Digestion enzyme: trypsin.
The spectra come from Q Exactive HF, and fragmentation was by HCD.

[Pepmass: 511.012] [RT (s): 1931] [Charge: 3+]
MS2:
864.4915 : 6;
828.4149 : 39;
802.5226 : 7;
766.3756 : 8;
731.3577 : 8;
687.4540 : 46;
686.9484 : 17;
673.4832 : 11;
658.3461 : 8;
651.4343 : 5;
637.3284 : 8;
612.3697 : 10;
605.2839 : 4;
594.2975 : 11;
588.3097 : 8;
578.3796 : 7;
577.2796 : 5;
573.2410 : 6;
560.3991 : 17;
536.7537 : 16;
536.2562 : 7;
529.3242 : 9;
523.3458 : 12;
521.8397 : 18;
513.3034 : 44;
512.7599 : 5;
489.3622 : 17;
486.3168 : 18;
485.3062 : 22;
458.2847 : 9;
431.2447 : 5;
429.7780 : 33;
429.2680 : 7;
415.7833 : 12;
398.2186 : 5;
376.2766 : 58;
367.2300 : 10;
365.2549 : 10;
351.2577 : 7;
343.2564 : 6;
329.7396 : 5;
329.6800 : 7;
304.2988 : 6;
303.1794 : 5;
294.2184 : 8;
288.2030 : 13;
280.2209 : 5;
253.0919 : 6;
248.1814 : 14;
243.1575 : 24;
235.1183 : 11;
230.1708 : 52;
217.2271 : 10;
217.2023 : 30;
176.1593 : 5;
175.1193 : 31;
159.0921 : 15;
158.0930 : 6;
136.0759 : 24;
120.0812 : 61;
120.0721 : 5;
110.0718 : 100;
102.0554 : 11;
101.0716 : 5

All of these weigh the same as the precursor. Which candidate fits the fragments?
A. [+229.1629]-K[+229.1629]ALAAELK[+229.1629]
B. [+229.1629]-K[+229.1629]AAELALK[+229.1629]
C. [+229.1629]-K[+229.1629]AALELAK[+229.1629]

B, peptide [+229.1629]-K[+229.1629]AAELALK[+229.1629]. Matched ions (b and y): 6 for A, 12 for B and 8 for C.

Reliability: firm
Labelled peaks:
- 376.2766: y1 +K[+229.1629]
- 489.3622: y2 +L
- 560.3991: y3 +A
- 673.4832: y4 +L
- 802.5226: y5 +E
- 294.2184: b1^2 +[+229.1629]-K[+229.1629]
- 329.7396: b2^2 +A
- 365.2549: b3^2 +A
- 429.7780: b4^2 +E
- 486.3168: b5^2 +L
- 521.8397: b6^2 +A
- 578.3796: b7^2 +L
- 102.0554: imm. E
- 230.1708: tag ion